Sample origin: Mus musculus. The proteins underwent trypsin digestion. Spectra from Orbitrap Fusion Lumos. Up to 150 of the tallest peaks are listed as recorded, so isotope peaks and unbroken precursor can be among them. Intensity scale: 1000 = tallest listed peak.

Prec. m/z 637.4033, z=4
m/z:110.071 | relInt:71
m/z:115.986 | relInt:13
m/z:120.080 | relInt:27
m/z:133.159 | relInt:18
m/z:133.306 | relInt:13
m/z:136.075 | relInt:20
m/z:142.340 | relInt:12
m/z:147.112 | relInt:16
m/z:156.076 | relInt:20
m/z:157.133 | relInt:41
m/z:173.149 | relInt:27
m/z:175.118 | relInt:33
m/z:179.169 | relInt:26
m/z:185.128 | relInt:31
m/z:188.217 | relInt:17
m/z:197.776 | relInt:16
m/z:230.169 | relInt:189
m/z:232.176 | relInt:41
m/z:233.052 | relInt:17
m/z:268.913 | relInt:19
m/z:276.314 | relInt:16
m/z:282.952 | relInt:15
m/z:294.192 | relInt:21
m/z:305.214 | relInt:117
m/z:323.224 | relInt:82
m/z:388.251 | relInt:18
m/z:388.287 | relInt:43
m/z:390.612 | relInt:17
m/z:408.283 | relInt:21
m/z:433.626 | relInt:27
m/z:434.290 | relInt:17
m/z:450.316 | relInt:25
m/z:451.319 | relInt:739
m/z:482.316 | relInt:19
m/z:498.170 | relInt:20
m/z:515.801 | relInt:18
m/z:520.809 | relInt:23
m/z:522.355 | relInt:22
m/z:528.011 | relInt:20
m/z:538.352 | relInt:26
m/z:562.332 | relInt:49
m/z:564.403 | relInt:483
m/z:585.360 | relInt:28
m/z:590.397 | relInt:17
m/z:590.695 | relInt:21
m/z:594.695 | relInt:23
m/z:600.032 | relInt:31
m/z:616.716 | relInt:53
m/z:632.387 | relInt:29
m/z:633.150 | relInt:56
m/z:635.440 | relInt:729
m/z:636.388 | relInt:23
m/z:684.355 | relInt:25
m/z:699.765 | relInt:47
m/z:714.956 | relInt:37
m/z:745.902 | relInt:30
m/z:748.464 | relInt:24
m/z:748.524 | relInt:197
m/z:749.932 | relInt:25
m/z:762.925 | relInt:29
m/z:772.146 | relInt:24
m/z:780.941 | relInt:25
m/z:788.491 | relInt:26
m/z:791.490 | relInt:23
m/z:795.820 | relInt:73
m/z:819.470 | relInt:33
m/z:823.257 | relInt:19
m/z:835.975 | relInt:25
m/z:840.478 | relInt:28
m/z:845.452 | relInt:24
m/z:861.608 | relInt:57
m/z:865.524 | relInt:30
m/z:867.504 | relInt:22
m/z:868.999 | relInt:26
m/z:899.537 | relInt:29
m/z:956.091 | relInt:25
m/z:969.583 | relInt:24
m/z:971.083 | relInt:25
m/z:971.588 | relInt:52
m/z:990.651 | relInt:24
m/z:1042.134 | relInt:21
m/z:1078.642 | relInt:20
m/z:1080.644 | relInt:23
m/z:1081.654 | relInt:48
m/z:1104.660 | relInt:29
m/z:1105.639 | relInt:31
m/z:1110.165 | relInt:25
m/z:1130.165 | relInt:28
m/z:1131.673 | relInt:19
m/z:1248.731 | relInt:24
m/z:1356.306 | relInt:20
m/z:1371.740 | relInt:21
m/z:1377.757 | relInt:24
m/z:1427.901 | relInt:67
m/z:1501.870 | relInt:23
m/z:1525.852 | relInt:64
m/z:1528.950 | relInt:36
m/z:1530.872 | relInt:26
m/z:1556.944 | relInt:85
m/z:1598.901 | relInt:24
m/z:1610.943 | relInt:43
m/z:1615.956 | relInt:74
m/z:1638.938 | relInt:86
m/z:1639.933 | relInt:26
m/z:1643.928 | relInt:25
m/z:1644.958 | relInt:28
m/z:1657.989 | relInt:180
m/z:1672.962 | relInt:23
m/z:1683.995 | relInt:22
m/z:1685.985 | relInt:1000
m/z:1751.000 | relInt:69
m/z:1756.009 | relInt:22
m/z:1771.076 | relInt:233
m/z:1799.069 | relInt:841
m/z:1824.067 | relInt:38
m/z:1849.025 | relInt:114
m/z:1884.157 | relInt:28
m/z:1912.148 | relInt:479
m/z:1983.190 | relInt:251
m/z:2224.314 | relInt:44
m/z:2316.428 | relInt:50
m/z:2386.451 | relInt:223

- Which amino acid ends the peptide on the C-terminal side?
  Lysine (K)

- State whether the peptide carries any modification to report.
  Yes, as follows: a TMTpro tag on the N-terminus, a TMTpro tag on K1, a TMTpro tag on K2 and a TMTpro tag on K11.

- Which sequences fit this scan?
  [TMTpro]-K[TMTpro]K[TMTpro]EEEELIALK[TMTpro]
Confidence: high, 99%
Next best: none

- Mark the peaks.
  451.319: y1, 564.403: y2, 635.440: y3, 748.524: y4, 861.608: y5, 990.651: y6, 1248.731: y8, 390.612: b2+++, 433.626: b3+++, 1427.901: b4, 1556.944: b5, 1685.985: b6, 1799.069: b7, 1912.148: b8, 1983.190: b9, 434.290: y1-NH3, 1528.950: a5, 1657.989: a6, 1771.076: a7, 1884.157: a8, 633.150: p-NH3++++, 157.133: int. IA-CO, 185.128: int. IA, 305.214: tag ion